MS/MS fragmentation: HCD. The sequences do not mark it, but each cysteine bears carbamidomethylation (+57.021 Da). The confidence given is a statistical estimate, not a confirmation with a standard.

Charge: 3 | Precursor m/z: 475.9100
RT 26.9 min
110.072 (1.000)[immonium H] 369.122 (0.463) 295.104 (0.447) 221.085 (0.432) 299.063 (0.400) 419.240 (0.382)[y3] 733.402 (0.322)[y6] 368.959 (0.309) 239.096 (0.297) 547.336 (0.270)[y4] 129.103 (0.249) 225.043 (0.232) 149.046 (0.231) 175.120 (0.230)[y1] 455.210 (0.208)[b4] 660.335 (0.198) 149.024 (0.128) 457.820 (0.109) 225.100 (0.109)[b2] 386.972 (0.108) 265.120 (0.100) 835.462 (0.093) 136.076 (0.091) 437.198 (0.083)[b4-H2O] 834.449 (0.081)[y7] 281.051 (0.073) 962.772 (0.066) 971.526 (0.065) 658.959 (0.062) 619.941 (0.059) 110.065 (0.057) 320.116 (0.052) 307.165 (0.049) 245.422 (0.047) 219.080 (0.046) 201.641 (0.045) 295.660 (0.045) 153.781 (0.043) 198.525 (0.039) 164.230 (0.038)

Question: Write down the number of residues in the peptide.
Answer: Residues: 12.

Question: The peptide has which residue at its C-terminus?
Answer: Arginine, i.e. R.

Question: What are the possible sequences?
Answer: HSMVHTGEKPFR
Confidence in the match: 99%

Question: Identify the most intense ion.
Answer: It is immonium H at m/z 110.072: the immonium ion of histidine.